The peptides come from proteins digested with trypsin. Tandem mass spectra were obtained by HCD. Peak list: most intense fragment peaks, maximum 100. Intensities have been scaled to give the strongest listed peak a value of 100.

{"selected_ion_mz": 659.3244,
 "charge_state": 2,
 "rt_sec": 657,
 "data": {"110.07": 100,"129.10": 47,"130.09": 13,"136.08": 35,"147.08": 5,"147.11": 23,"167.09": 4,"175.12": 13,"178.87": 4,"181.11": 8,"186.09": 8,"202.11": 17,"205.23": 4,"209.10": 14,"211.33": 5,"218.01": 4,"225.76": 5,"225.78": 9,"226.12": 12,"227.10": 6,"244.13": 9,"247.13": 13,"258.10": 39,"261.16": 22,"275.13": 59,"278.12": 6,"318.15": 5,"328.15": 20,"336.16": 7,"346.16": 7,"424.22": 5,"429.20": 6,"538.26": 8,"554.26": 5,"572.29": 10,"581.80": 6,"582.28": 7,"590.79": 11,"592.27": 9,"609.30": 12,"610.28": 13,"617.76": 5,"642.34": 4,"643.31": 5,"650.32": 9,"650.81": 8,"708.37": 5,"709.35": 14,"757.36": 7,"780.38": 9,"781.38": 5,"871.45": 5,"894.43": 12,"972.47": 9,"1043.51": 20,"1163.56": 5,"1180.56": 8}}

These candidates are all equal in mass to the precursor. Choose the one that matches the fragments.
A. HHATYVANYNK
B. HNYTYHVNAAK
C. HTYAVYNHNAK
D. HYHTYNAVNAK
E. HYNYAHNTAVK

Candidate A: HHATYVANYNK.

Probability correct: 0.90
Labelled peaks: imm H = 110.07 | y1-H2O = 129.10 | y1-NH3 = 130.09 | imm Y = 136.08 | y1 = 147.11 | internal-HA-CO = 181.11 | internal-AN = 186.09 | internal-HA = 209.10 | y2-NH3 = 244.13 | a2 = 247.13 | y2 = 261.16 | b2 = 275.13 | internal-NY = 278.12 | internal-ATY-H2O = 318.15 | b3-H2O = 328.15 | internal-ATY = 336.16 | b3 = 346.16 | y3 = 424.22 | b4-H2O = 429.20 | y4 = 538.26 | y10-NH3++ = 582.28 | y10++ = 590.79 | b5-H2O = 592.27 | y5 = 609.30 | b5 = 610.28 | parent-H2O++ = 650.32 | parent-NH3++ = 650.81 | y6 = 708.37 | b6 = 709.35 | b7 = 780.38 | y7 = 871.45 | b8 = 894.43 | y8 = 972.47 | y9 = 1043.51 | y10-NH3 = 1163.56 | y10 = 1180.56